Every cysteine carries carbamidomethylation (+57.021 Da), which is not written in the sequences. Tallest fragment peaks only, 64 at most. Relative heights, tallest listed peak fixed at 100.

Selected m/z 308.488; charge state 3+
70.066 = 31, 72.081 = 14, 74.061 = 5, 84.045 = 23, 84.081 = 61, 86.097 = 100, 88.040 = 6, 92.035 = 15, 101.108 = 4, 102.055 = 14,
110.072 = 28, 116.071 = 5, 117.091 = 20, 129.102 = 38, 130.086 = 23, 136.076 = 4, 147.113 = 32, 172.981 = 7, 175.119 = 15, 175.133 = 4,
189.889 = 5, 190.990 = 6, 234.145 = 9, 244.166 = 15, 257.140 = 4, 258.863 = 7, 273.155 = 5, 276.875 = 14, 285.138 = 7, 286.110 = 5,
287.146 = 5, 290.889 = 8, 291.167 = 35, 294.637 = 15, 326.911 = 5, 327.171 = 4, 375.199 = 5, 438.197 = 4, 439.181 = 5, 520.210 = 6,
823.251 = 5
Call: KM[+15.9949]DELGSK
Certainty: fairly high
Calculated mass: 922.4430 Da; Cleavages seen: 4 of 7; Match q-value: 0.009; From protein: Claudin-11 (Cldn11, Q60771); Location: 43-50; Neutral mass: 922.442 Da
Assigned peaks: y1++ = 74.061; immonium E-H2O = 84.045; immonium K-NH3 = 84.081; immonium L/I = 86.097; immonium D = 88.040; a1 = 101.108; immonium E = 102.055; y1-H2O = 129.102; y1-NH3 = 130.086; y1 = 147.113; y2 = 234.145; y3-H2O = 273.155; y3 = 291.167; b4 = 520.210

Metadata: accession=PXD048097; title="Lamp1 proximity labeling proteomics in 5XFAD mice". The sample material stems from Mus musculus. Proximity-labeled proteins enriched, separated by gel; gel slices reduced (DTT), alkylated (iodoacetamide), trypsin-digested in-gel, peptides extracted with 80% ACN/0.1% TFA; LC-MS/MS on Q Exactive. Recorded for this sample: treatment: proximity labeling with Lamp1 bait. Digestion enzyme: trypsin. Measured on Q Exactive (HCD).